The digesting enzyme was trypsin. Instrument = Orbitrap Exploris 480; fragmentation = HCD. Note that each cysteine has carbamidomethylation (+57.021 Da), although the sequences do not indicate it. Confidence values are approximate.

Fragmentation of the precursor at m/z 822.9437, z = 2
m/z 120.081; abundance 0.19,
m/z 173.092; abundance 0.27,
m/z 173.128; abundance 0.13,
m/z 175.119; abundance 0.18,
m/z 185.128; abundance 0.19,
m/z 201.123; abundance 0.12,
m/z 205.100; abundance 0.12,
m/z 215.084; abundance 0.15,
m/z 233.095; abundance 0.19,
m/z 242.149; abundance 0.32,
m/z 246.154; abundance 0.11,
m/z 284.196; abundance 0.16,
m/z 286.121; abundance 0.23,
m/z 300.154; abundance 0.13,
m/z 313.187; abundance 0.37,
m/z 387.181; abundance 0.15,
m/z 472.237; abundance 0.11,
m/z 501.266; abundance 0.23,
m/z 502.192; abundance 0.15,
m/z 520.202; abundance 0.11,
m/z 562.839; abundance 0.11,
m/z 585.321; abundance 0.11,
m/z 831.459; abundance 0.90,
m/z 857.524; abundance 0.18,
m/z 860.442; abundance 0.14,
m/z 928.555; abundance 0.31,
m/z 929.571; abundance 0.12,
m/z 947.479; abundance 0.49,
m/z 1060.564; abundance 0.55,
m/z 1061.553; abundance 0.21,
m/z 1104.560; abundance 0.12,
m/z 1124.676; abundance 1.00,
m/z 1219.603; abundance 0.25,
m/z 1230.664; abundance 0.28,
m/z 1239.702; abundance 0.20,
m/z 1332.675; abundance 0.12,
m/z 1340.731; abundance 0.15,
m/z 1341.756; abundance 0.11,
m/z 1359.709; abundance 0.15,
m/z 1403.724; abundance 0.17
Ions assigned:
- b2+, 173.092
- y1+, 175.119
- int(GII), 284.196
- int(LEG), 300.154
- b5+, 472.237
- b6+, 585.321
- y7+, 860.442
- y8+, 947.479
- y9+, 1060.564
- y11+, 1230.664
- y12+, 1359.709
First choice: TALEGIISESDQLIR
ID confidence: 99%
PTMs: none
Precursor mass error: -0.1 ppm
Backbone bonds with an ion: 8 of 14
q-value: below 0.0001
Neutral mass: 1643.873 Da
Stretches of unproven order: T1-A2, E9-I14
Probable co-eluting peptide: LQAIDSWPPYDIVK, 2+, precursor 822.94. Ions: b2+ 242.149, b3+ 313.187, y7+ 831.459, y10+ 1219.603, y11+ 1332.675, y12+ 1403.724